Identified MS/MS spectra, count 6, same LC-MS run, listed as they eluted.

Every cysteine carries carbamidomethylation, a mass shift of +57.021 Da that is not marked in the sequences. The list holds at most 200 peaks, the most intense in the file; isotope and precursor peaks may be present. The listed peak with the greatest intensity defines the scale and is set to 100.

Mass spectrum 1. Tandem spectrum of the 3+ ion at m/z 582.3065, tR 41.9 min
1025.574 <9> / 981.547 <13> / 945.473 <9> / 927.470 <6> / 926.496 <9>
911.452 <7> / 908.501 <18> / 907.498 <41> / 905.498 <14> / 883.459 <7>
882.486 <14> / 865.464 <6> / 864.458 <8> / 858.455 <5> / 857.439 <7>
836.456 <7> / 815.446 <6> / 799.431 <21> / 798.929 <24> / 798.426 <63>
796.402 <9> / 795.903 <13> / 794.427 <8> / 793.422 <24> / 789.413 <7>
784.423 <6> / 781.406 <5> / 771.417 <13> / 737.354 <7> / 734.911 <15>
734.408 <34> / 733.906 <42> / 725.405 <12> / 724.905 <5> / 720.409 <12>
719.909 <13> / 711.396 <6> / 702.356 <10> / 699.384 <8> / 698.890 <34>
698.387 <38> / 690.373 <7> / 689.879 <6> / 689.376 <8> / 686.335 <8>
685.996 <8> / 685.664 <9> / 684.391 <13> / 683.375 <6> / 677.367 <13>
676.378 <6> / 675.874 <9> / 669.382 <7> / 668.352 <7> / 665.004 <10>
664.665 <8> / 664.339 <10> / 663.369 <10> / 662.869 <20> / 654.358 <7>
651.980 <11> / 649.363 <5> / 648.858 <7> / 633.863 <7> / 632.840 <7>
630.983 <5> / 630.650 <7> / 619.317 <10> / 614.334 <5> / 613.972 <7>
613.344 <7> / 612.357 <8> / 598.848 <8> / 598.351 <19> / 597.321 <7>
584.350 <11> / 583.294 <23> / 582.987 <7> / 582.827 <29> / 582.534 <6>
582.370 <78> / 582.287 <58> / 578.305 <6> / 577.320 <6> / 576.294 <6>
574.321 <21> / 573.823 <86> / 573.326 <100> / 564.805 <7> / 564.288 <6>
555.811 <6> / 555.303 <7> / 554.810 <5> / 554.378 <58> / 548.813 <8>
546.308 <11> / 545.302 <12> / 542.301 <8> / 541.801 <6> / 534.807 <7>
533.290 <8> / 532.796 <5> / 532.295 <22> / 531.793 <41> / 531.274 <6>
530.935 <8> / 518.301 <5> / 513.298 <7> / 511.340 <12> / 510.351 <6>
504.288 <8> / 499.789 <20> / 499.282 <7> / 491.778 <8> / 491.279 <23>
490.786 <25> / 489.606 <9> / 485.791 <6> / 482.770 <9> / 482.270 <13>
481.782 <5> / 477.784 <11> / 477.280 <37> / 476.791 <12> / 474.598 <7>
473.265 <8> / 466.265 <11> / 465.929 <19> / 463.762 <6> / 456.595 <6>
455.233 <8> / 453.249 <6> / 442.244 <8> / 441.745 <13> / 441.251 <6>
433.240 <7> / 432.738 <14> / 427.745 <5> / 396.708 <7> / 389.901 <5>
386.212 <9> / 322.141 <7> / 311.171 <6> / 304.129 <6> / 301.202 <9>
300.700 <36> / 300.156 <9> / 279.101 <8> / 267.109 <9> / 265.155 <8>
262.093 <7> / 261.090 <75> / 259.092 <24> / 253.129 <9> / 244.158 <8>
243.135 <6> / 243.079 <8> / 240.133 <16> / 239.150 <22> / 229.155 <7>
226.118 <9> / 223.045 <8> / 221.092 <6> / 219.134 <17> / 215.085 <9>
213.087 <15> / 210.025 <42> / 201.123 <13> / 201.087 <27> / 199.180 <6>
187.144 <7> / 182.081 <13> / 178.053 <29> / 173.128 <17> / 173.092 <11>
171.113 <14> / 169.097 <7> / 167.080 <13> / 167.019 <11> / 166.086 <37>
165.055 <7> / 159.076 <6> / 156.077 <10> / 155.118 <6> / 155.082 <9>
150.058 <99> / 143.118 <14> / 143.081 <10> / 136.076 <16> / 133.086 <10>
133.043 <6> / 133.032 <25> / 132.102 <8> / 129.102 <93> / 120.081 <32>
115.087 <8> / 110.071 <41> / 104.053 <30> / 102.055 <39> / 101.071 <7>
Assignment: GKRGVNADKVGIEAAEM (99%)
Marked peaks: 102.055: imm. E; 104.053: imm. M; 150.058: y1; 169.097: b2-NH3; 261.090: y2-H2O; 262.093: y2-H2O M+1; 279.101: y2; 300.156: internal GIE; 463.762: b9(2+); 504.288: b10-H2O(2+); 513.298: b10(2+); 533.290: b11-NH3(2+); 541.801: b11(2+); 542.301: b11(2+) M+1; 598.351: b12(2+); 598.848: b12(2+) M+1; 612.357: b6; 654.358: b13-NH3(2+); 662.869: b13(2+); 663.369: b13(2+) M+1; 689.376: b14-H2O(2+); 689.879: b14-H2O(2+) M+1; 698.387: b14(2+); 698.890: b14(2+) M+1; 724.905: b15-H2O(2+); 733.906: b15(2+); 734.408: b15(2+) M+1; 734.911: b15(2+) M+2; 798.426: b8; 799.431: b8 M+1

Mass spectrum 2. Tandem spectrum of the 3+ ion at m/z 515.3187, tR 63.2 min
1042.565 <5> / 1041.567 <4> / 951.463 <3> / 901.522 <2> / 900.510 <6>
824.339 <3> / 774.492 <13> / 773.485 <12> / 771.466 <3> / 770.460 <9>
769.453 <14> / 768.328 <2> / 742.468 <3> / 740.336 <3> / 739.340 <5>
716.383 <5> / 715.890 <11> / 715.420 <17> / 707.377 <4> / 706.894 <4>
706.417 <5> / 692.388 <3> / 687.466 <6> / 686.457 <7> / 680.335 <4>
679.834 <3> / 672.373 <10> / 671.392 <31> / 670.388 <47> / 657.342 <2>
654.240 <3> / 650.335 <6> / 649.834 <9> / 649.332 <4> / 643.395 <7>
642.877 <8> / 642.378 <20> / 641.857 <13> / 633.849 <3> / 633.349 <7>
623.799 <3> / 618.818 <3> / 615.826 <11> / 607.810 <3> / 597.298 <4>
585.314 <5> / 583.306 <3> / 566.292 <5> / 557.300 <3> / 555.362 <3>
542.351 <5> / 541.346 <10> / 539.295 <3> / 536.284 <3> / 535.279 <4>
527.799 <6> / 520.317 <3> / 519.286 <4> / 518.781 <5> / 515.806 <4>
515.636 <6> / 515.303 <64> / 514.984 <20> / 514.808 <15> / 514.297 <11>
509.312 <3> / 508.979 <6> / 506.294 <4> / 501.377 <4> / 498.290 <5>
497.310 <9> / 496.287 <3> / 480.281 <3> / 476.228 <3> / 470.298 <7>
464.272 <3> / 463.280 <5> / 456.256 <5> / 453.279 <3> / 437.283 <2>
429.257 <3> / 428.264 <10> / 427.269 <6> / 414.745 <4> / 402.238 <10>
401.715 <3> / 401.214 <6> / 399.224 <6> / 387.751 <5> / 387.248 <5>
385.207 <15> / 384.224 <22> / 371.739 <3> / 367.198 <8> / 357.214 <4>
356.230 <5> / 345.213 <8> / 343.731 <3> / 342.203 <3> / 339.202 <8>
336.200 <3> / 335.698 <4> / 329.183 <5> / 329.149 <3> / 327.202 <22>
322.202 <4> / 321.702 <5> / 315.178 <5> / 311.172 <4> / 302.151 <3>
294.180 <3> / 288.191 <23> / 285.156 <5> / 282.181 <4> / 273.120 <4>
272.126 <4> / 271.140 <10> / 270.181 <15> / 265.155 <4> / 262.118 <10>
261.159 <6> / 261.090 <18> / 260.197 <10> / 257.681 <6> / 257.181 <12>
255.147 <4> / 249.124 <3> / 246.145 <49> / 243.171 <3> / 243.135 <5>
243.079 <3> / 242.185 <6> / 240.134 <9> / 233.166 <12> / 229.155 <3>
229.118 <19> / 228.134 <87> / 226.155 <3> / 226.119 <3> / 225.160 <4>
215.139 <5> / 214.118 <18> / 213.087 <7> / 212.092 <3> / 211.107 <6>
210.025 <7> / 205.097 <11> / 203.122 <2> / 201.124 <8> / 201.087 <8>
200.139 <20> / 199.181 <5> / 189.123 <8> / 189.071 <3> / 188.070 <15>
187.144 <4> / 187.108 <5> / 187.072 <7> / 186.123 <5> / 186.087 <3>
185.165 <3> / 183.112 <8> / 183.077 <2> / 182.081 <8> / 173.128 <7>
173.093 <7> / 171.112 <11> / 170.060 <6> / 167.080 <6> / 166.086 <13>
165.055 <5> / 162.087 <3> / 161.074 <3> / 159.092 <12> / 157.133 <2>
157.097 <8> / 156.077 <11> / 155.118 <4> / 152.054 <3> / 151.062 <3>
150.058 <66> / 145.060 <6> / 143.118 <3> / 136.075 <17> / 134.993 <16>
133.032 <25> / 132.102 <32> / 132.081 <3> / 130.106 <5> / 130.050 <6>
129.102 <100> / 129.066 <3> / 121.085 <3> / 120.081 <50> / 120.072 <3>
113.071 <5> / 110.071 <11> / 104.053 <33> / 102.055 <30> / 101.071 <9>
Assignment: GTRIIEVSGQKIKL picked at isotope +2 (90%)
Marked peaks: 101.071: imm. Q; 102.055: imm. E; 132.102: y1; 187.144: y3(2+); 242.185: y2-H2O; 243.171: y2-NH3; 260.197: y2; 315.178: b3; 335.698: b6(2+); 336.200: b6(2+) M+1; 343.731: y6(2+); 387.248: y7(2+); 387.751: y7(2+) M+1; 428.264: b4; 501.377: y4; 508.979: precursor-NH3(3+); 509.312: precursor-NH3(3+) M+1; 541.346: b5; 542.351: b5 M+1; 670.388: b6; 671.392: b6 M+1; 686.457: y6; 687.466: y6 M+1; 769.453: b7; 770.460: b7 M+1; 771.466: b7 M+2; 773.485: y7; 774.492: y7 M+1; 1041.567: b10; 1042.565: b10 M+1

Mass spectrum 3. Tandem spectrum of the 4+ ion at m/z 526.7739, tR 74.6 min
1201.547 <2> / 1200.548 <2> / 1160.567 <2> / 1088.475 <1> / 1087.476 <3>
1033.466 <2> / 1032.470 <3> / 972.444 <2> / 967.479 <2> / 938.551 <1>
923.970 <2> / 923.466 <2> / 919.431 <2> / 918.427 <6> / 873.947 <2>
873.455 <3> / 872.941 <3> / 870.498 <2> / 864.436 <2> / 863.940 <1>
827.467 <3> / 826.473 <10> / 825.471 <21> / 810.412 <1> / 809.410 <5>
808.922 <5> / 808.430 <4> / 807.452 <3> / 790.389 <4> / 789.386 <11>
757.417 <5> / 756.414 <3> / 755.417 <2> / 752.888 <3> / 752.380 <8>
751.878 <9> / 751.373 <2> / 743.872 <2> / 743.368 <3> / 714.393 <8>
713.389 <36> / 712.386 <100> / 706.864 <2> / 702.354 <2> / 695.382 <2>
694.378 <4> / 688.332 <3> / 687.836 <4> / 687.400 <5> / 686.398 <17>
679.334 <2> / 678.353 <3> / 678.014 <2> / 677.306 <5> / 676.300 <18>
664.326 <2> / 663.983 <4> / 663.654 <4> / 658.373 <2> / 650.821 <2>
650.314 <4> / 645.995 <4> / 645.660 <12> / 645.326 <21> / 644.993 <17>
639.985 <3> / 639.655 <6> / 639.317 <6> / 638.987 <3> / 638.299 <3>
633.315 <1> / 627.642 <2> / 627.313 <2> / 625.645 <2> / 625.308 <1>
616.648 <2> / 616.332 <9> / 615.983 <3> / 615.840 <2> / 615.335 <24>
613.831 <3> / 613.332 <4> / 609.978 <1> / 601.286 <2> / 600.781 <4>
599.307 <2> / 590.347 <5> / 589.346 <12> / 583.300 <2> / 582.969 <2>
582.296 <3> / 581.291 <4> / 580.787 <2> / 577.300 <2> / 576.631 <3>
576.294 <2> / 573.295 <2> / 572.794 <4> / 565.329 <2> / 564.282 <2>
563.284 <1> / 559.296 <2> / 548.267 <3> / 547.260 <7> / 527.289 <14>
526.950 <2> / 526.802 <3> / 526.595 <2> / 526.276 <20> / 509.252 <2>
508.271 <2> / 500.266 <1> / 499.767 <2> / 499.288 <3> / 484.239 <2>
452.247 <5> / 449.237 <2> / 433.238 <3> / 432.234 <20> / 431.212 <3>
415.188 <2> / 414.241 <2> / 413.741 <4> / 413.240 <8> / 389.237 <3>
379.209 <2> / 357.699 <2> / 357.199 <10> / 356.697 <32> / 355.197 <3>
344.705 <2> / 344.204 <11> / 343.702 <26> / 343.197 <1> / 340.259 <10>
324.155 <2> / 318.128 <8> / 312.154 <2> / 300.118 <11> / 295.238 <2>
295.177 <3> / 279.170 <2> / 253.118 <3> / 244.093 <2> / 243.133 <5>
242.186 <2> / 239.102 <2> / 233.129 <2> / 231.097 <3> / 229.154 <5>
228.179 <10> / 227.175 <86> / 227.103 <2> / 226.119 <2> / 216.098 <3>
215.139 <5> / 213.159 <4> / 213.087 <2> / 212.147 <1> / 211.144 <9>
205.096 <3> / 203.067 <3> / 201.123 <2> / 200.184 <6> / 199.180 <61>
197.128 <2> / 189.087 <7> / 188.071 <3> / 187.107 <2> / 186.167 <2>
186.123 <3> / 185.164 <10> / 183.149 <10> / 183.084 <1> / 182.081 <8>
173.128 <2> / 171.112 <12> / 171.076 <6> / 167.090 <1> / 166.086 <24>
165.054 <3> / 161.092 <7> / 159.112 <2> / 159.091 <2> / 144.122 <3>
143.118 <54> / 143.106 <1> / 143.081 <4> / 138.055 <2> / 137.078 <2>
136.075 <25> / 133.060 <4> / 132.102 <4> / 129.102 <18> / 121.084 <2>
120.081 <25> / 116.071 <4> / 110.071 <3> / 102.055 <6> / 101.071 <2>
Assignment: AVSTEIKVDKNEIEDARW picked at isotope +1 (99%)
Marked peaks: 102.055: imm. E; 143.118: a2; 144.122: a2 M+1; 159.091: imm. W; 171.112: b2; 205.096: y1; 300.118: internal STE-H2O; 318.128: internal STE; 343.197: internal KVD; 356.697: b7-NH3(2+); 357.199: b7-NH3(2+) M+1; 357.699: b7-NH3(2+) M+2; 431.212: internal STEI; 432.234: y3; 433.238: y3 M+1; 547.260: y4; 548.267: y4 M+1; 580.787: y9(2+); 581.291: y9(2+) M+1; 615.983: y15(3+); 638.299: y10(2+); 644.993: y16(3+); 645.326: y16(3+) M+1; 645.660: y16(3+) M+2; 645.995: y16(3+) M+3; 676.300: y5; 677.306: y5 M+1; 678.014: y17(3+); 678.353: y17(3+) M+1; 687.836: y11(2+); 688.332: y11(2+) M+1; 712.386: b7-NH3; 713.389: b7-NH3 M+1; 714.393: b7-NH3 M+2; 743.368: y12-NH3(2+); 743.872: y12-NH3(2+) M+1; 751.878: y12(2+); 752.380: y12(2+) M+1; 752.888: y12(2+) M+2; 789.386: y6; 790.389: y6 M+1; 808.430: y13(2+); 863.940: y14-H2O(2+); 864.436: y14-NH3(2+); 872.941: y14(2+); 918.427: y7; 919.431: y7 M+1; 923.466: y15(2+); 923.970: y15(2+) M+1; 1032.470: y8; 1033.466: y8 M+1; 1160.567: y9

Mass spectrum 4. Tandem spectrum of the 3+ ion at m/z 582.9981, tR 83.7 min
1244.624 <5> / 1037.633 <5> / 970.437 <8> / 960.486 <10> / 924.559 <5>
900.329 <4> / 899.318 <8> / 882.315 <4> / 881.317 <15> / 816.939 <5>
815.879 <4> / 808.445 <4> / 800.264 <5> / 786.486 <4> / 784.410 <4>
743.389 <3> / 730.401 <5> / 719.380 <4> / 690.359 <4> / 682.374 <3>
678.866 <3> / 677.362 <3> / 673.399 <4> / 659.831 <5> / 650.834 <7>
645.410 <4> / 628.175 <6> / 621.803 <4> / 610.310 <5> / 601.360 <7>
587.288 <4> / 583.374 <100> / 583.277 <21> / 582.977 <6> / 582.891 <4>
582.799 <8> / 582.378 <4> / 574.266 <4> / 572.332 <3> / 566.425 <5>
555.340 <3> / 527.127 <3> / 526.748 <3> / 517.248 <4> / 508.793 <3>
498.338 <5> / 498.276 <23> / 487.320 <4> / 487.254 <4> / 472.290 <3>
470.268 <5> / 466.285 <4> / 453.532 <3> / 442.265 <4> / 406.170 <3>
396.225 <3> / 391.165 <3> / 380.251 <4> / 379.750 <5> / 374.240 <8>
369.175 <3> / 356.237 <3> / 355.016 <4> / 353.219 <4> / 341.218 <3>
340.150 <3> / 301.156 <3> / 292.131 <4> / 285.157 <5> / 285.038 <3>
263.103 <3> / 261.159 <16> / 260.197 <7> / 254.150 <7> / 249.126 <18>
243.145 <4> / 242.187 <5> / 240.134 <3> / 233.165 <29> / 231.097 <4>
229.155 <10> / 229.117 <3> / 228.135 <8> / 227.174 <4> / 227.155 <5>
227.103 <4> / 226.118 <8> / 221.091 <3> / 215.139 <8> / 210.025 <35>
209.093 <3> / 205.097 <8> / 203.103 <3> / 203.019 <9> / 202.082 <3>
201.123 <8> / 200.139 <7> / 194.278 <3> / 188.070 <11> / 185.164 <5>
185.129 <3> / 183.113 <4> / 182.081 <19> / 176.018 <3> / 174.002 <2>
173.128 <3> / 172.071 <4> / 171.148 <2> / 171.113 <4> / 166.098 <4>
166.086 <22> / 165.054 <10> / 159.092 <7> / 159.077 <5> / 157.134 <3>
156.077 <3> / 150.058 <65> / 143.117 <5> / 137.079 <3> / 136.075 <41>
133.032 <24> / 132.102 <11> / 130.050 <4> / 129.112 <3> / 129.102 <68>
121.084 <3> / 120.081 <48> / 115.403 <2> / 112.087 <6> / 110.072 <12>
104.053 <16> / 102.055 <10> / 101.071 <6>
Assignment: IFLKNGITEENLNKL picked at isotope +1 (99%)
Marked peaks: 102.055: imm. E; 120.081: imm. F; 121.084: imm. F M+1; 132.102: y1; 233.165: a2; 243.145: b2-H2O; 260.197: y2; 261.159: b2; 374.240: b3; 487.320: y4; 508.793: b9(2+); 601.360: y5; 673.399: b6; 730.401: y6; 786.486: b7; 808.445: y14-NH3(2+); 816.939: y14(2+); 960.486: y8; 1244.624: y11

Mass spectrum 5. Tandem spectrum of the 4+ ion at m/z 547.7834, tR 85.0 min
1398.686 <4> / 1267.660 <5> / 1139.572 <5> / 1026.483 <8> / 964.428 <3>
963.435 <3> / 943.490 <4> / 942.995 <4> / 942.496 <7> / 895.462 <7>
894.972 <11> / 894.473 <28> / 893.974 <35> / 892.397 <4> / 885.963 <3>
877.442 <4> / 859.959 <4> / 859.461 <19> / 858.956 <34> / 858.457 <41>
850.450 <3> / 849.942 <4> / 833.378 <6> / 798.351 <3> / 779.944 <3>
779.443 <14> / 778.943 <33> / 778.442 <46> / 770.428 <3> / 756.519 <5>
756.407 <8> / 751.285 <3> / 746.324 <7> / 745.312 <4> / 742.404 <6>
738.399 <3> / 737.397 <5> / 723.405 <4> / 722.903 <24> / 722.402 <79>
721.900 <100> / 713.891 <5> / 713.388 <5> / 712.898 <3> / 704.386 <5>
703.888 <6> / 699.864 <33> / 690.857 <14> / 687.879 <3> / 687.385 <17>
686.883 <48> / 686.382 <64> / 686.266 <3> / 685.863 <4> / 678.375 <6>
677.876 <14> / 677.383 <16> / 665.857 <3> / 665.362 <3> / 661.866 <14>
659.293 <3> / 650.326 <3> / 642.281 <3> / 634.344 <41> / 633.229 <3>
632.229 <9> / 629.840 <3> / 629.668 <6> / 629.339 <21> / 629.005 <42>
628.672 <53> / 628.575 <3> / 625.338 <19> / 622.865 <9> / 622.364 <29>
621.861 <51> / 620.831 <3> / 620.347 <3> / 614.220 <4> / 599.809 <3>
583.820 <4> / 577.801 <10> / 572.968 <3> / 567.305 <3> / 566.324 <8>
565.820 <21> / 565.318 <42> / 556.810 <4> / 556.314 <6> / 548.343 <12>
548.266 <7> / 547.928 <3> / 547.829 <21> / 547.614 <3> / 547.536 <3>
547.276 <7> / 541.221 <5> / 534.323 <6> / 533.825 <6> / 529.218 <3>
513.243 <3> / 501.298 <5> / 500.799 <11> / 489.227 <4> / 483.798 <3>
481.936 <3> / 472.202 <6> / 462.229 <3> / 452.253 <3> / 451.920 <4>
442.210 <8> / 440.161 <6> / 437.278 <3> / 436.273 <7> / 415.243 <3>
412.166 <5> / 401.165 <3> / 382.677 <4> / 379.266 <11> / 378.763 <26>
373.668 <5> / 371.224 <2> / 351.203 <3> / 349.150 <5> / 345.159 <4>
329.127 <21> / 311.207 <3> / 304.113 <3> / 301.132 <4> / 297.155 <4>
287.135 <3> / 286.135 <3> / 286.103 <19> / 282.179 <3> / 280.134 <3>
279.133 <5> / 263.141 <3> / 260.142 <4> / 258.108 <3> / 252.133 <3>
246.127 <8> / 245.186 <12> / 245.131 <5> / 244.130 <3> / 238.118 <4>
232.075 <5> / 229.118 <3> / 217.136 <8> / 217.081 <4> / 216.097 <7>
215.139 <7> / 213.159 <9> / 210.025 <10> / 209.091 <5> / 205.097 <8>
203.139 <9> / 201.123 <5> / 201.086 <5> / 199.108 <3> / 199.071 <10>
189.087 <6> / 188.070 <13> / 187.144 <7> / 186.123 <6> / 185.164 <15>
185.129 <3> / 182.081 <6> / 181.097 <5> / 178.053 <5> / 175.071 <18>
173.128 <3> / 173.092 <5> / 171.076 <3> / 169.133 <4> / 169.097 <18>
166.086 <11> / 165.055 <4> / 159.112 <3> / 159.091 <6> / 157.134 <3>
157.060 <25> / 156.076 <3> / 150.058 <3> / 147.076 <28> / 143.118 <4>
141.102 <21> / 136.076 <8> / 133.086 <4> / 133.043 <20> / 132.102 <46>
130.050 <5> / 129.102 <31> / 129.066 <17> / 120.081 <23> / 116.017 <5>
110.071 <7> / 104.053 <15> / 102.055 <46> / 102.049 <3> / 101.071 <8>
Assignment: SSEPACLAEIEEDKARRIL picked at isotope +1 (99%)
Marked peaks: 102.055: imm. E; 132.102: y1; 133.043: imm. C(cam); 141.102: internal PA-CO; 147.076: a2; 157.060: b2-H2O; 157.134: internal LA-CO; 169.097: internal PA; 173.092: internal AE-CO; 175.071: b2; 185.129: internal LA; 189.087: internal SE-CO; 199.071: internal SE-H2O; 201.086: internal AE; 217.081: internal SE; 232.075: internal AC; 244.130: internal DK; 245.186: y2; 286.103: b3-H2O; 304.113: b3; 329.127: internal PAC; 345.159: internal ACL; 378.763: y6(2+); 379.266: y6(2+) M+1; 401.165: b4; 436.273: y7(2+); 442.210: internal PACL; 472.202: b5; 500.799: y8(2+); 501.298: y8(2+) M+1; 556.314: y9-H2O(2+); 565.318: y9(2+); 565.820: y9(2+) M+1; 566.324: y9(2+) M+2; 614.220: b6-H2O; 621.861: y10(2+); 622.364: y10(2+) M+1; 622.865: y10(2+) M+2; 628.672: y16(3+); 629.005: y16(3+) M+1; 629.339: y16(3+) M+2; 629.668: y16(3+) M+3; 632.229: b6; 633.229: b6 M+1; 677.383: y11-H2O(2+); 686.382: y11(2+); 686.883: y11(2+) M+1; 687.385: y11(2+) M+2; 712.898: y12-H2O(2+); 713.388: y12-NH3(2+); 713.891: y12-NH3(2+) M+1; 721.900: y12(2+); 722.402: y12(2+) M+1; 722.903: y12(2+) M+2; 723.405: y12(2+) M+3; 745.312: b7; 756.519: y6; 778.442: y13(2+); 778.943: y13(2+) M+1; 779.443: y13(2+) M+2; 779.944: y13(2+) M+3; 798.351: b8-H2O; 849.942: y14-NH3(2+); 850.450: y14-NH3(2+) M+1; 858.457: y14(2+); 858.956: y14(2+) M+1; 859.461: y14(2+) M+2; 859.959: y14(2+) M+3; 893.974: y15(2+); 894.473: y15(2+) M+1; 894.972: y15(2+) M+2; 942.496: y16(2+); 942.995: y16(2+) M+1; 943.490: y16(2+) M+2

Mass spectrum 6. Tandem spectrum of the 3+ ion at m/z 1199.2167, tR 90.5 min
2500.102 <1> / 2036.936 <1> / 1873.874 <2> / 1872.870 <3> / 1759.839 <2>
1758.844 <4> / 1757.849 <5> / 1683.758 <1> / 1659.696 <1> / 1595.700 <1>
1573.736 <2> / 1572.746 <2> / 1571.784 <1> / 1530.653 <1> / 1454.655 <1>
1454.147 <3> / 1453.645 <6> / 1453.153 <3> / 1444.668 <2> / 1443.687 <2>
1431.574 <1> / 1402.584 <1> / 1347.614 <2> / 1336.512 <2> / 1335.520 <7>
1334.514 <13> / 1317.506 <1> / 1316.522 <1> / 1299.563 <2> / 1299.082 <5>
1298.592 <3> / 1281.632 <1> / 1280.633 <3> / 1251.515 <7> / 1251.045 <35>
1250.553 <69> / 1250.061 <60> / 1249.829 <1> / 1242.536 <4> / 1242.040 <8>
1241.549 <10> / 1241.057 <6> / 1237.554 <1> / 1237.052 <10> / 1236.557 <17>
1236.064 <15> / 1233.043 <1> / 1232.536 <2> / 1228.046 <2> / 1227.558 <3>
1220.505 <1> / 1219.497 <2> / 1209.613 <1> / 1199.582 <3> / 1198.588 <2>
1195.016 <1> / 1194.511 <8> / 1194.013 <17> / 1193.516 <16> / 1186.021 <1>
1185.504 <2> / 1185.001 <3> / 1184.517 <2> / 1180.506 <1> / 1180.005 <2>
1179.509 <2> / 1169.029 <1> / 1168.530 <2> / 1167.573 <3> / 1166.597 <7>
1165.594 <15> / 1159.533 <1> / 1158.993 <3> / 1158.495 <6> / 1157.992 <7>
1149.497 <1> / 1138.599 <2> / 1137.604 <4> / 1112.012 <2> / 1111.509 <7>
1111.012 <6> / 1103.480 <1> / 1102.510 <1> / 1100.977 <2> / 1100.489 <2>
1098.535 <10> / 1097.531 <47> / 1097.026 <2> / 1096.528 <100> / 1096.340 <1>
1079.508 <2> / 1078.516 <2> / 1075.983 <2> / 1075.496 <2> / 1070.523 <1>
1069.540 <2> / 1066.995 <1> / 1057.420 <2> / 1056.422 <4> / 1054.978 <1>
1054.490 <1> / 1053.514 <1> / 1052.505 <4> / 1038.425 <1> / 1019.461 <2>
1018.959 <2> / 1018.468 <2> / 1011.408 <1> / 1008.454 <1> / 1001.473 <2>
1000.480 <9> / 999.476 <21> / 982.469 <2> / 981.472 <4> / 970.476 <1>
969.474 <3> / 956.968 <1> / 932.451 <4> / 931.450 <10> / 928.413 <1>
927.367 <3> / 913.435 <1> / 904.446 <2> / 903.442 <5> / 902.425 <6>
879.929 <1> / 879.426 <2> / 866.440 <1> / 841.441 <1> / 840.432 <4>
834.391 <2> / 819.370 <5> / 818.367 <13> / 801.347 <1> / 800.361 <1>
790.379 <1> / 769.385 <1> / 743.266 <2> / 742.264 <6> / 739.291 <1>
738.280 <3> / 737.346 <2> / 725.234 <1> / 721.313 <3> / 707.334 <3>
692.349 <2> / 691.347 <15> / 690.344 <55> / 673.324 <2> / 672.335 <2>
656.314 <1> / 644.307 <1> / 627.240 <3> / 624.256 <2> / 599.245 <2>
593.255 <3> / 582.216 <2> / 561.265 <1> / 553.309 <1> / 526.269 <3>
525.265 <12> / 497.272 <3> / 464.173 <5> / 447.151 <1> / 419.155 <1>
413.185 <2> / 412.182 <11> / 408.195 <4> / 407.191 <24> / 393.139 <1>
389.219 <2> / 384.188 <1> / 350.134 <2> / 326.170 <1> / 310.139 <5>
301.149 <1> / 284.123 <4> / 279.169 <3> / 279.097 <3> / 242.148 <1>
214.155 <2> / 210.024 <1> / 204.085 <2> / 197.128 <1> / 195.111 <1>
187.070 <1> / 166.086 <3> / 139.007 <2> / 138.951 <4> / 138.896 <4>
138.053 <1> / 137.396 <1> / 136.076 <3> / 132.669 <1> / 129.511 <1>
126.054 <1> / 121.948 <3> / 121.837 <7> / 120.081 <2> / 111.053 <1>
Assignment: YDANYDGKEYDPVEARQGQDAIPPPDPGEQIF picked at isotope +1 (99%)
Marked peaks: 120.081: imm. F; 136.076: imm. Y; 166.086: y1; 187.070: internal DA; 195.111: internal PP; 197.128: internal PV; 214.155: internal QI-CO; 242.148: internal QI; 279.097: b2; 279.169: y2; 284.123: internal PGE; 301.149: internal DGK; 310.139: internal PPD; 326.170: internal PVE; 350.134: b3; 389.219: y3-H2O; 393.139: internal NYD; 407.191: internal PPPD; 408.195: internal PPPD M+1; 412.182: internal PGEQ; 413.185: internal PGEQ M+1; 447.151: b4-NH3; 464.173: b4; 525.265: internal PGEQI; 526.269: internal PGEQI M+1; 553.309: internal PVEAR; 561.265: internal PPPDPG; 593.255: internal PPDPGE; 599.245: a5; 627.240: b5; 672.335: y6-H2O; 673.324: y6-NH3; 690.344: y6; 691.347: y6 M+1; 692.349: y6 M+2; 725.234: b6-NH3; 742.264: b6; 743.266: b6 M+1; 902.425: y8; 927.367: b8; 981.472: y9-H2O; 982.469: y9-H2O M+1; 999.476: y9; 1000.480: y9 M+1; 1038.425: b9-H2O; 1056.422: b9; 1057.420: b9 M+1; 1078.516: y10-H2O; 1079.508: y10-NH3; 1096.528: y10; 1097.531: y10 M+1; 1098.535: y10 M+2; 1100.489: b19(2+); 1149.497: b20-NH3(2+); 1157.992: b20(2+); 1158.495: b20(2+) M+1; 1158.993: b20(2+) M+2; 1184.517: b21-H2O(2+); 1185.001: b21-NH3(2+); 1185.504: b21-NH3(2+) M+1; 1193.516: b21(2+); 1194.013: b21(2+) M+1; 1194.511: b21(2+) M+2; 1195.016: b21(2+) M+3; 1209.613: y11; 1219.497: b10; 1220.505: b10 M+1; 1241.057: b22-H2O(2+); 1241.549: b22-H2O(2+) M+1; 1250.061: b22(2+); 1250.553: b22(2+) M+1; 1251.045: b22(2+) M+2; 1280.633: y12; 1281.632: y12 M+1; 1298.592: b23(2+); 1316.522: b11-H2O; 1317.506: b11-NH3; 1334.514: b11; 1335.520: b11 M+1; 1336.512: b11 M+2; 1431.574: b12; 1453.153: b26(2+); 1453.645: b26(2+) M+1; 1454.147: b26(2+) M+2; 1454.655: b26(2+) M+3; 1530.653: b13; 1659.696: b14

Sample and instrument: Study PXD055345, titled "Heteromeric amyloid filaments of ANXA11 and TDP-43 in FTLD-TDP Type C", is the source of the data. The sample was sourced from Homo sapiens. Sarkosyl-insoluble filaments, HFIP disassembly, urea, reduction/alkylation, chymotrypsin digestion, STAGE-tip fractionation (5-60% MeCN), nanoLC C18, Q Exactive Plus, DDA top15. Recorded for this sample: material: prefrontal cortex, sarkosyl-insoluble filament extract; clinical group: FTLD-TDP type C; extract: sarkosyl-insoluble, chymotrypsin digest; fraction: 2. enzyme=chymotrypsin. Recorded with HCD fragmentation (instrument: Q Exactive Plus).